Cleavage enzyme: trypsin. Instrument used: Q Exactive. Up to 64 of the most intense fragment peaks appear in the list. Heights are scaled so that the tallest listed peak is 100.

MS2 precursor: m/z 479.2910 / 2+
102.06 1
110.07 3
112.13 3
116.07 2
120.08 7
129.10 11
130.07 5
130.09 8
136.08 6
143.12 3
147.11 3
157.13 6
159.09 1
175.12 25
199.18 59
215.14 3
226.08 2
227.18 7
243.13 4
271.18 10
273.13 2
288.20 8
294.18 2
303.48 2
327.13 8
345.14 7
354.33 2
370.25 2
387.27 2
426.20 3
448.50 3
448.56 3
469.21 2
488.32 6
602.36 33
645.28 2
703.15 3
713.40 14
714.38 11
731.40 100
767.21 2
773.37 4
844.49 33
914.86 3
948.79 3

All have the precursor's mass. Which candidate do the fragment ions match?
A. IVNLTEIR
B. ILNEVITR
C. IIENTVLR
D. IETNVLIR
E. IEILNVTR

C; IIENTVLR.

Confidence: 0.99
Ions assigned: y6 (731.40) | a2 (199.18) | y5 (602.36) | y7 (844.49) | y1 (175.12) | y6-H2O (713.40) | y6-NH3 (714.38) | y2-NH3 (271.18) | int. ENT-H2O (327.13) | y2 (288.20) | b2 (227.18) | int. ENT (345.14) | y4 (488.32) | int. IE (243.13) | int. IE-CO (215.14) | y3 (387.27) | y3-NH3 (370.25) | imm. E (102.06)